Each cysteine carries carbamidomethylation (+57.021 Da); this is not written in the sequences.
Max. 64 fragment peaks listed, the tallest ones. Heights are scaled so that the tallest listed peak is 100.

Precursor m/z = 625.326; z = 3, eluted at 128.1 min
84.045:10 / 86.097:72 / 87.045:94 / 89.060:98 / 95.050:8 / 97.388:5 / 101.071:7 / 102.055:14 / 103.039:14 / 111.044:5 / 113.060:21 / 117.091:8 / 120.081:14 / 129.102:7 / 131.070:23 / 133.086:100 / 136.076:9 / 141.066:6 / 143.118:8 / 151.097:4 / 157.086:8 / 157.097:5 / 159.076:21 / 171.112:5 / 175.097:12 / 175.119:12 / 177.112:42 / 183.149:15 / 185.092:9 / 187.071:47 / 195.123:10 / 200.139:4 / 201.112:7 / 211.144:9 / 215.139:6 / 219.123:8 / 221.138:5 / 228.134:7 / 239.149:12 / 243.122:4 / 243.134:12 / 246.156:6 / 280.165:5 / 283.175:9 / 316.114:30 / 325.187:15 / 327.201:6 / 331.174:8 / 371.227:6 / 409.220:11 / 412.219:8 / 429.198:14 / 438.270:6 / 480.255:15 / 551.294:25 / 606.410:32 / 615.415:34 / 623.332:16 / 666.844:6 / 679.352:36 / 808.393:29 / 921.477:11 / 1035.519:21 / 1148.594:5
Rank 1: GEELLSPLNLEQAAYAR
Chance of being right: 0.99
Competing matches: none
Elemental formula: C82H132N22O28
Theoretical neutral mass: 1872.9581 Da
Share of listed intensity explained: 39%
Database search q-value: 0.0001
Taxon: Homo sapiens
Precursor neutral mass: 1872.956 Da
Residues the ladder does not order: G1-E2, P7-L8
Peaks accounted for: {"175.119": "y1", "246.156": "y2", "409.220": "y3", "480.255": "y4", "551.294": "y5", "679.352": "y6", "808.393": "y7", "921.477": "y8", "1035.519": "y9", "623.332": "y11++", "666.844": "y12++", "187.071": "b2", "316.114": "b3", "429.198": "b4", "159.076": "a2", "325.187": "internal-PLN", "412.219": "internal-SPLN", "438.270": "internal-PLNL", "84.045": "imm E-H2O", "86.097": "imm L/I", "101.071": "imm Q", "102.055": "imm E", "136.076": "imm Y"}

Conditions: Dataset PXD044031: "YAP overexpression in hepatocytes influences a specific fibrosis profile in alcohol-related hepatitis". Sample organism: Homo sapiens. Conditions of this sample: material: liver tissue; extract: insoluble fraction (RIPA pellet re-extraction). Proteolytic enzyme: trypsin. Data were collected with HCD fragmentation on Q Exactive Plus.